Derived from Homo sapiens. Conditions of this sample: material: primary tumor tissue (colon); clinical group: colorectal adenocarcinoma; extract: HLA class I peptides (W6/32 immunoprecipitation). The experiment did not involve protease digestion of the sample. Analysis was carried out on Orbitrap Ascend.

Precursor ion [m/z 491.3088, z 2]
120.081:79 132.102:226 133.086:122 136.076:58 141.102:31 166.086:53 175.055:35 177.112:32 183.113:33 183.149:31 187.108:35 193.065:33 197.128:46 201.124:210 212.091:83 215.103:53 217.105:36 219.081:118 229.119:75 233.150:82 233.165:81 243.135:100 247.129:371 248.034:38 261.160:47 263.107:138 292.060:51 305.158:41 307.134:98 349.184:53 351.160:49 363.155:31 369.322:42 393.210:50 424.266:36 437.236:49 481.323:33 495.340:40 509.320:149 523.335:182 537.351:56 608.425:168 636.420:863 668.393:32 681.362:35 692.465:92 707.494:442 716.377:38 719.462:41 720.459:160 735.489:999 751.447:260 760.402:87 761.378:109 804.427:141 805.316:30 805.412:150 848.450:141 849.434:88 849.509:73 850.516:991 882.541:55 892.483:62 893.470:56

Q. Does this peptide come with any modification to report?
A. None.

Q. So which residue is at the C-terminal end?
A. Residue: leucine or isoleucine (L/I).

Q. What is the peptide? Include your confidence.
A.
  VPRAVLVDL (secure, 99%)

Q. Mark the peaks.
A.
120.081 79 ?
132.102 226 y1
133.086 122 ?
136.076 58 ?
141.102 31 ?
166.086 53 ?
175.055 35 ?
177.112 32 ?
183.113 33 ?
183.149 31 ?
187.108 35 internal-VD-CO
193.065 33 ?
197.128 46 b2
201.124 210 ?
212.091 83 ?
215.103 53 internal-VD
217.105 36 ?
219.081 118 ?
229.119 75 y2-H2O
233.150 82 ?
233.165 81 ?
243.135 100 ?
247.129 371 y2
248.034 38 ?
261.160 47 ?
263.107 138 ?
292.060 51 ?
305.158 41 ?
307.134 98 ?
349.184 53 ?
351.160 49 ?
363.155 31 ?
369.322 42 ?
393.210 50 ?
424.266 36 b4
437.236 49 ?
481.323 33 ?
495.340 40 a5
509.320 149 ?
523.335 182 b5
537.351 56 internal-PRAVL
608.425 168 a6
636.420 863 b6
668.393 32 ?
681.362 35 ?
692.465 92 ?
707.494 442 a7
716.377 38 ?
719.462 41 ?
720.459 160 ?
735.489 999 b7
751.447 260 ?
760.402 87 ?
761.378 109 ?
804.427 141 ?
805.316 30 ?
805.412 150 ?
848.450 141 ?
849.434 88 ?
849.509 73 ?
850.516 991 b8
882.541 55 y8
892.483 62 ?
893.470 56 ?

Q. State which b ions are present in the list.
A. b2, b4, b5, b6, b7 and b8.